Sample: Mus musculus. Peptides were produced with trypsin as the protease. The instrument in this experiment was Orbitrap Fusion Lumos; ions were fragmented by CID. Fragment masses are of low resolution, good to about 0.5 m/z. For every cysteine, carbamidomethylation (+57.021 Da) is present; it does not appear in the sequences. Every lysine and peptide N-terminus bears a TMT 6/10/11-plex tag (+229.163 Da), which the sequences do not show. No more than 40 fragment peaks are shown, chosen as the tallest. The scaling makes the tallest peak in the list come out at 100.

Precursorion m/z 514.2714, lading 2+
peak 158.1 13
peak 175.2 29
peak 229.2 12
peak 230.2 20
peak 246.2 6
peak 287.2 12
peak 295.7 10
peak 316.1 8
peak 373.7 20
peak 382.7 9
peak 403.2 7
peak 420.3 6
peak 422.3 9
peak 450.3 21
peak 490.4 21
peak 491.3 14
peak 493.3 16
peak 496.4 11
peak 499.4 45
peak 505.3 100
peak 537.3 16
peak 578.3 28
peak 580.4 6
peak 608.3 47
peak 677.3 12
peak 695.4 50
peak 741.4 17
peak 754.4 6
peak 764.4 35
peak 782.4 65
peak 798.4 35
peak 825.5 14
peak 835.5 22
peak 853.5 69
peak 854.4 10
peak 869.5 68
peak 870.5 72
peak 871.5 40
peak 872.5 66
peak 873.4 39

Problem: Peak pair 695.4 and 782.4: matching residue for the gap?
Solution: Subtraction gives 87.0, which matches the residue mass of serine (S) (87.0).

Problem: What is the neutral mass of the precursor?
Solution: That works out to 1026.528 Da: (m/z − 1.00728) × 2.

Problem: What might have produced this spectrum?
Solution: GYSASSAR
Confidence: 99%

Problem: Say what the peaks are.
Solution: 175.2 is y1, 246.2 is y2, 420.3 is y4, 491.3 is y5, 578.3 is y6, 741.4 is y7, 287.2 is b1, 450.3 is b2, 537.3 is b3, 608.3 is b4, 695.4 is b5, 782.4 is b6, 853.5 is b7, 158.1 is y1-NH3, 229.2 is y2-NH3, 316.1 is y3-NH3, 403.2 is y4-NH3, 677.3 is b5-H2O, 764.4 is b6-H2O, 835.5 is b7-H2O, 422.3 is a2, 580.4 is a4, 754.4 is a6, 825.5 is a7, 505.3 is p-H2O^2, 854.4 is b7 13C

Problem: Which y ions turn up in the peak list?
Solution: y1, y2, y4, y5, y6 and y7.

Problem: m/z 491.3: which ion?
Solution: m/z: 491.3 | Ion: y5 | Description: the last 5 residues (ASSAR), charge 1+